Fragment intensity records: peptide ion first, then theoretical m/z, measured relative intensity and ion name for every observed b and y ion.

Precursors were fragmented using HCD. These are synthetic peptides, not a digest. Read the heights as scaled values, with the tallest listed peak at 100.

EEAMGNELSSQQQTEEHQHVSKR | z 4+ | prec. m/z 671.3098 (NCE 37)
- mass=175.12 intensity=67.4 label=y1
- mass=259.09 intensity=49.5 label=b2
- mass=330.13 intensity=33.6 label=b3
- mass=390.25 intensity=77.6 label=y3
- mass=446.25 intensity=11.9 label=y7++
- mass=489.31 intensity=42.7 label=y4
- mass=510.77 intensity=11.2 label=y8++
- mass=575.29 intensity=11.2 label=y9++
- mass=625.82 intensity=62.4 label=y10++
- mass=626.37 intensity=63.3 label=y5
- mass=632.23 intensity=16.2 label=b6
- mass=689.84 intensity=25.4 label=y11++
- mass=753.87 intensity=30.0 label=y12++
- mass=754.43 intensity=49.6 label=y6
- mass=761.28 intensity=21.9 label=b7
- mass=861.42 intensity=58.6 label=y14++
- mass=891.49 intensity=39.3 label=y7
- mass=904.94 intensity=100.0 label=y15++
- mass=961.48 intensity=21.0 label=y16++
- mass=1020.53 intensity=24.4 label=y8
- mass=1149.58 intensity=19.8 label=y9
- mass=1250.62 intensity=19.4 label=y10

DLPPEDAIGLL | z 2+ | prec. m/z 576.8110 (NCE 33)
- mass=132.10 intensity=100.0 label=y1
- mass=229.12 intensity=40.6 label=b2
- mass=245.19 intensity=35.2 label=y2
- mass=302.21 intensity=7.6 label=y3
- mass=326.17 intensity=2.8 label=b3
- mass=415.29 intensity=2.7 label=y4
- mass=552.27 intensity=2.7 label=b5
- mass=738.33 intensity=30.3 label=b7
- mass=827.45 intensity=3.9 label=y8
- mass=851.41 intensity=11.2 label=b8
- mass=908.44 intensity=47.5 label=b9
- mass=924.50 intensity=33.1 label=y9

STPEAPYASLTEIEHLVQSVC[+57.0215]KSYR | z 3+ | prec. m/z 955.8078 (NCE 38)
- mass=175.12 intensity=31.3 label=y1
- mass=189.09 intensity=16.9 label=b2
- mass=286.14 intensity=4.3 label=b3
- mass=338.18 intensity=8.4 label=y2
- mass=415.18 intensity=4.8 label=b4
- mass=425.21 intensity=24.8 label=y3
- mass=486.22 intensity=4.1 label=b5
- mass=553.31 intensity=17.6 label=y4
- mass=688.86 intensity=24.3 label=y11++
- mass=713.34 intensity=33.9 label=y5
- mass=753.38 intensity=7.8 label=y12++
- mass=809.92 intensity=9.6 label=y13++
- mass=812.41 intensity=16.1 label=y6
- mass=874.44 intensity=9.5 label=y14++
- mass=899.44 intensity=45.7 label=y7
- mass=924.97 intensity=22.9 label=y15++
- mass=981.51 intensity=15.2 label=y16++
- mass=1025.03 intensity=34.2 label=y17++
- mass=1027.50 intensity=76.5 label=y8
- mass=1027.51 intensity=76.5 label=b19++
- mass=1060.54 intensity=35.2 label=y18++
- mass=1126.57 intensity=100.0 label=y9
- mass=1142.08 intensity=18.8 label=y19++
- mass=1190.60 intensity=59.3 label=y20++
- mass=1226.12 intensity=17.7 label=y21++
- mass=1239.65 intensity=61.8 label=y10
- mass=1376.71 intensity=63.6 label=y11
- mass=1489.71 intensity=6.2 label=b14
- mass=1505.75 intensity=48.1 label=y12
- mass=1618.84 intensity=17.4 label=y13
- mass=1747.88 intensity=11.4 label=y14
- mass=1848.93 intensity=11.5 label=y15

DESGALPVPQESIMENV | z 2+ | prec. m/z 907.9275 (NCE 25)
- mass=118.09 intensity=3.9 label=y1
- mass=232.13 intensity=24.9 label=y2
- mass=245.08 intensity=9.3 label=b2
- mass=332.11 intensity=4.6 label=b3
- mass=361.17 intensity=6.4 label=y3
- mass=460.17 intensity=42.8 label=b5
- mass=492.21 intensity=10.5 label=y4
- mass=573.25 intensity=77.7 label=b6
- mass=670.30 intensity=10.2 label=b7
- mass=692.33 intensity=7.8 label=y6
- mass=769.37 intensity=56.1 label=b8
- mass=821.37 intensity=6.5 label=y7
- mass=1046.48 intensity=100.0 label=y9
- mass=1242.60 intensity=42.1 label=y11
- mass=1355.69 intensity=5.7 label=y12

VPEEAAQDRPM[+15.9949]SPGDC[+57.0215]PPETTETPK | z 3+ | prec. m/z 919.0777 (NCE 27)
- mass=147.11 intensity=6.6 label=y1
- mass=197.13 intensity=48.9 label=b2
- mass=244.17 intensity=76.8 label=y2
- mass=326.17 intensity=34.7 label=b3
- mass=345.21 intensity=25.0 label=y3
- mass=455.21 intensity=41.4 label=b4
- mass=474.26 intensity=4.9 label=y4
- mass=500.25 intensity=100.0 label=y9++
- mass=526.25 intensity=44.4 label=b5
- mass=575.30 intensity=8.2 label=y5
- mass=580.27 intensity=27.4 label=y10++
- mass=597.29 intensity=19.4 label=b6
- mass=620.78 intensity=7.8 label=b11++
- mass=664.30 intensity=25.9 label=b12++
- mass=676.35 intensity=18.3 label=y6
- mass=714.82 intensity=68.7 label=y13++
- mass=725.35 intensity=20.3 label=b7
- mass=758.34 intensity=13.1 label=y14++
- mass=798.85 intensity=78.8 label=b15++
- mass=840.37 intensity=16.1 label=b8
- mass=878.87 intensity=54.6 label=b16++
- mass=880.38 intensity=99.4 label=y16++
- mass=902.45 intensity=30.7 label=y8
- mass=927.39 intensity=8.3 label=b17++
- mass=958.43 intensity=43.7 label=y17++
- mass=996.47 intensity=16.7 label=b9
- mass=999.50 intensity=93.3 label=y9
- mass=1015.94 intensity=64.4 label=y18++
- mass=1040.44 intensity=4.6 label=b19++
- mass=1079.97 intensity=59.4 label=y19++
- mass=1115.49 intensity=90.1 label=y20++
- mass=1141.49 intensity=10.2 label=b21++
- mass=1151.01 intensity=96.7 label=y21++
- mass=1159.53 intensity=70.7 label=y10
- mass=1206.01 intensity=4.1 label=b22++
- mass=1215.53 intensity=83.7 label=y22++
- mass=1240.56 intensity=7.1 label=b11
- mass=1256.53 intensity=17.0 label=b23++
- mass=1280.05 intensity=91.1 label=y23++
- mass=1327.59 intensity=20.3 label=b12
- mass=1328.58 intensity=39.5 label=y24++
- mass=1331.58 intensity=7.8 label=y12
- mass=1428.63 intensity=17.1 label=y13
- mass=1596.70 intensity=7.0 label=b15
- mass=1756.73 intensity=10.2 label=b16

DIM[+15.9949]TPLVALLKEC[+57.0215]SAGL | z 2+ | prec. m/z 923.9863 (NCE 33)
- mass=132.10 intensity=8.3 label=y1
- mass=189.12 intensity=16.8 label=y2
- mass=229.12 intensity=37.2 label=b2
- mass=260.16 intensity=5.5 label=y3
- mass=347.19 intensity=3.5 label=y4
- mass=376.15 intensity=100.0 label=b3
- mass=477.20 intensity=29.6 label=b4
- mass=507.22 intensity=6.6 label=y5
- mass=574.25 intensity=4.4 label=b5
- mass=636.27 intensity=2.7 label=y6
- mass=685.89 intensity=3.3 label=y13++
- mass=687.34 intensity=7.1 label=b6
- mass=764.36 intensity=42.6 label=y7
- mass=786.41 intensity=6.5 label=b7
- mass=857.44 intensity=4.8 label=b8
- mass=858.44 intensity=3.4 label=b16++
- mass=877.44 intensity=25.7 label=y8
- mass=970.53 intensity=3.7 label=b9
- mass=990.53 intensity=18.0 label=y9
- mass=1061.57 intensity=35.5 label=y10
- mass=1083.61 intensity=1.8 label=b10
- mass=1160.63 intensity=14.2 label=y11
- mass=1273.72 intensity=3.1 label=y12
- mass=1340.75 intensity=1.5 label=b12
- mass=1370.77 intensity=22.5 label=y13
- mass=1471.82 intensity=1.7 label=y14

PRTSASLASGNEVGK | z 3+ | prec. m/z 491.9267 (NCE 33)
- mass=147.11 intensity=17.6 label=y1
- mass=204.13 intensity=27.1 label=y2
- mass=254.16 intensity=2.9 label=b2
- mass=300.66 intensity=13.1 label=b6++
- mass=303.20 intensity=22.1 label=y3
- mass=345.67 intensity=4.1 label=y7++
- mass=357.20 intensity=7.7 label=b7++
- mass=392.72 intensity=3.6 label=b8++
- mass=432.25 intensity=6.4 label=y4
- mass=513.28 intensity=18.5 label=b5
- mass=546.29 intensity=10.6 label=y5
- mass=586.29 intensity=8.7 label=b12++
- mass=600.31 intensity=100.0 label=b6
- mass=603.31 intensity=48.7 label=y6
- mass=690.34 intensity=95.1 label=y7
- mass=713.39 intensity=72.2 label=b7
- mass=761.38 intensity=55.8 label=y8
- mass=784.43 intensity=15.8 label=b8

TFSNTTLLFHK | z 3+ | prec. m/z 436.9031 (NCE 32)
- mass=147.11 intensity=22.4 label=y1
- mass=249.12 intensity=41.6 label=b2
- mass=272.67 intensity=8.0 label=y4++
- mass=284.17 intensity=100.0 label=y2
- mass=329.21 intensity=5.1 label=y5++
- mass=336.16 intensity=5.4 label=b3
- mass=379.73 intensity=4.5 label=y6++
- mass=430.26 intensity=7.7 label=y7++
- mass=431.24 intensity=84.1 label=y3
- mass=450.20 intensity=6.7 label=b4
- mass=487.28 intensity=5.8 label=y8++
- mass=530.79 intensity=21.5 label=y9++
- mass=544.32 intensity=95.2 label=y4
- mass=551.25 intensity=9.7 label=b5
- mass=604.33 intensity=4.5 label=y10++
- mass=657.41 intensity=84.1 label=y5
- mass=758.46 intensity=57.0 label=y6
- mass=859.50 intensity=44.2 label=y7
- mass=973.55 intensity=12.8 label=y8
- mass=1060.58 intensity=8.3 label=y9